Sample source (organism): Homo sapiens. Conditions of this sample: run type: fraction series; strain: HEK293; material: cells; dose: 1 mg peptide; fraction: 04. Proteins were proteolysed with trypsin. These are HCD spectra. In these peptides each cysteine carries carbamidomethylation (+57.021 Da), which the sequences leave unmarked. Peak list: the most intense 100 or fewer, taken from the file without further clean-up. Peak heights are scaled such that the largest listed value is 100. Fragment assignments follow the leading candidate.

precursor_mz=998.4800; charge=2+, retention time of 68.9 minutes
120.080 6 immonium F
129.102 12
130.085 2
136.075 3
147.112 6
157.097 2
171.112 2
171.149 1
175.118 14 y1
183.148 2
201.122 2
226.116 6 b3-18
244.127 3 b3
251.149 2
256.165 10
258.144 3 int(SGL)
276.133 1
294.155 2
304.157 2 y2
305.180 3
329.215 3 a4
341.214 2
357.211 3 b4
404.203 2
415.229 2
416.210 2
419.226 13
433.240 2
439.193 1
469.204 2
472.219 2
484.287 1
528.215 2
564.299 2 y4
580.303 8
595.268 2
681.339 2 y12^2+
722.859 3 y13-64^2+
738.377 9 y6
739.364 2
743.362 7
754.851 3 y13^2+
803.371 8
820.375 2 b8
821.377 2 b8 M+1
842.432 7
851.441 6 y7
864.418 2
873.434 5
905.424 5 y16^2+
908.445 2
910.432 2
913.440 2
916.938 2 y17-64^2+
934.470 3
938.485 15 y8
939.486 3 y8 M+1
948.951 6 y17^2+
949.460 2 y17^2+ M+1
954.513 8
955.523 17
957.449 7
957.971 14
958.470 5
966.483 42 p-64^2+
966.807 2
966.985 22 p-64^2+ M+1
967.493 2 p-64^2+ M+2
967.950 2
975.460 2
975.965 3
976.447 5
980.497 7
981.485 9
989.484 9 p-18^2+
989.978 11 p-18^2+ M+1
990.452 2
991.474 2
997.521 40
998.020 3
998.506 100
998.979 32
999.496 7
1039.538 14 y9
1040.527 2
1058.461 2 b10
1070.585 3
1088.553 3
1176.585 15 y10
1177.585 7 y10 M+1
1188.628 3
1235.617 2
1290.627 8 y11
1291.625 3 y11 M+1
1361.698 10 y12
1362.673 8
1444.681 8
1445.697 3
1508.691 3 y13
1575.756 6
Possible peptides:
  VSGLMM[+15.9949]ANHTSISSLFER - 0.98
Chemical formula: C84H138N24O28S2
Calculated mass: 1994.9554 Da
Error: -5.0 ppm
From protein: Tubulin gamma-1 chain (TUBG1, P23258)
Precursor neutral mass: 1994.945 Da
Order taken from the database: L15-F16